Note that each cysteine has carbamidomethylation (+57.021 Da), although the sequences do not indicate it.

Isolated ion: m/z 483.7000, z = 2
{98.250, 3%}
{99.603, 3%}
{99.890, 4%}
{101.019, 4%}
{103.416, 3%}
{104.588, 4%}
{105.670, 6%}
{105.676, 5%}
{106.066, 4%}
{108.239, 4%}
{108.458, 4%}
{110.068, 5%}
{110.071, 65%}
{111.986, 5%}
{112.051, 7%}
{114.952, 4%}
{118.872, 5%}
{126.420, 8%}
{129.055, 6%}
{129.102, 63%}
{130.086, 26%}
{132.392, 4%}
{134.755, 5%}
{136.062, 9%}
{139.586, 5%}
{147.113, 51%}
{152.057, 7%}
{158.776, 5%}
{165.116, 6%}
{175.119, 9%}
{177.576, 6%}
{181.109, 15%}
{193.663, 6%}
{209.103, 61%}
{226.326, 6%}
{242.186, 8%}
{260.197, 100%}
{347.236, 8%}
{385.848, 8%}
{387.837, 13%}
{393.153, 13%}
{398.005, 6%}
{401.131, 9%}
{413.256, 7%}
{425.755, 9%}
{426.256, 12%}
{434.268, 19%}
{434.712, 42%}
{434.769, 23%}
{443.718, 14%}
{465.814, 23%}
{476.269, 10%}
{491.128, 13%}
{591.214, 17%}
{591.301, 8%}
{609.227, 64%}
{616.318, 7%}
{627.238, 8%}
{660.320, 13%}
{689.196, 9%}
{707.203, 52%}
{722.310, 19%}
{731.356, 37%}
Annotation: 110.071 -> imm. H | 129.102 -> y1-H2O | 130.086 -> y1-NH3 | 147.113 -> y1 | 181.109 -> a2 | 209.103 -> b2 | 242.186 -> y2-H2O | 260.197 -> y2 | 393.153 -> b4-H3PO4 | 434.712 -> precursor-H3PO4 2+ | 476.269 -> y4 | 491.128 -> b4 | 591.301 -> y5 | 609.227 -> b6-H3PO4 | 660.320 -> y6-H3PO4 | 689.196 -> b6-H2O | 707.203 -> b6 | 722.310 -> b7-H3PO4 | 731.356 -> y7-H3PO4
Best hit: HAS[+79.9663]DTDLK, firm
Chemical formula: C36H60N11O18P
Theoretical neutral mass: 965.3855 Da
Error: -0.1 ppm
Share of listed intensity explained: 67%
Bonds covered: 5 of 7
Observed mass: 965.385 Da
Order taken from the database: H1-A2, T5-D6

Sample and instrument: The study's record names Saccharomyces cerevisiae and Homo sapiens. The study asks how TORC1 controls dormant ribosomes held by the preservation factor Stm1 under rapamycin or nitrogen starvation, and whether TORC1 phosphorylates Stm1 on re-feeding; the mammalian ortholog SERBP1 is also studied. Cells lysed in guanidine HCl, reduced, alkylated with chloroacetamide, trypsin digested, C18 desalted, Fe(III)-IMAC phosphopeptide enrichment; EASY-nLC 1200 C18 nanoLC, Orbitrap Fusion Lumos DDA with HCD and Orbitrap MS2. Sample details: extract: phosphopeptides (Fe(III)-IMAC enrichment). Instrument | Orbitrap Fusion Lumos.